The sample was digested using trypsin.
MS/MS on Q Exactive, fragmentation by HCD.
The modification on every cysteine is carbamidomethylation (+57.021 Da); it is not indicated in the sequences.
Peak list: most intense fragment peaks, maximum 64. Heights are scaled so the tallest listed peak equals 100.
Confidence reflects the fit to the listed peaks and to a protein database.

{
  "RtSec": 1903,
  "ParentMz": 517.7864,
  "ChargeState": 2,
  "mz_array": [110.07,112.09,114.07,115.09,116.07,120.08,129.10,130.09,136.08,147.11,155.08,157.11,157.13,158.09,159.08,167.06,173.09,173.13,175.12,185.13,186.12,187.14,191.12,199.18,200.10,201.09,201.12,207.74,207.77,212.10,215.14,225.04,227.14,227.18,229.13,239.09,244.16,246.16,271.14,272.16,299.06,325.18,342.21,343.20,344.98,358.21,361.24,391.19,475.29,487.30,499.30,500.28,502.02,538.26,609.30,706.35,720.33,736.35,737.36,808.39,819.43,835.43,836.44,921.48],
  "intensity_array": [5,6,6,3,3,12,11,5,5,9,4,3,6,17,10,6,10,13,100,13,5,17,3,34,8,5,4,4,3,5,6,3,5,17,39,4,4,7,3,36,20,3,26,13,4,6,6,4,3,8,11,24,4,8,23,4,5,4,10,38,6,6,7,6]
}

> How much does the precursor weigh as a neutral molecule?
1033.558 Da, where the mass equals 2 times (m/z − 1.00728).

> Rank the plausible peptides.
LLAQAFTDR
Confidence: 99%

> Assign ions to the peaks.
112.09: R-NH3 immonium
120.08: F immonium
157.11: y1-H2O
158.09: y1-NH3
175.12: y1
199.18: a2
227.18: b2
271.14: int. AQA
391.19: y3
538.26: y4
609.30: y5
720.33: y6-NH3
737.36: y6
808.39: y7
921.48: y8

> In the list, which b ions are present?
b2.

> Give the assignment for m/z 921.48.
Identity of m/z 921.48: y8 - the last 8 residues (LAQAFTDR), charge 1+.